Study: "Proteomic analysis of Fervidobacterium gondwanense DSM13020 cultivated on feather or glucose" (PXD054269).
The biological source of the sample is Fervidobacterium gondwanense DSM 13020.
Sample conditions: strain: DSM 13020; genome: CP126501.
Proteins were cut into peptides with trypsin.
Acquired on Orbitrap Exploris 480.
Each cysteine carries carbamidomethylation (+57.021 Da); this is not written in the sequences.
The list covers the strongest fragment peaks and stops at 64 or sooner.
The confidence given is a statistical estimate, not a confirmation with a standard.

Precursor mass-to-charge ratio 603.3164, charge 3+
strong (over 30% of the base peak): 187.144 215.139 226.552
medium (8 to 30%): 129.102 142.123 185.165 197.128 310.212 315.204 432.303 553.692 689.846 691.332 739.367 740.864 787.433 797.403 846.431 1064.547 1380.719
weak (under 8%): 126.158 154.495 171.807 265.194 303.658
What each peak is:
- 187.144: a2
- 215.139: b2
- 197.128: b2-H2O
- 315.204: y3
- 740.864: y12^2
- 797.403: y13^2
- 310.212: b3-H2O
- 129.102: y1-H2O
- 691.332: y11^2
Candidate: ITLVANENYW[Trp->Kynurenin]REPAK (35%)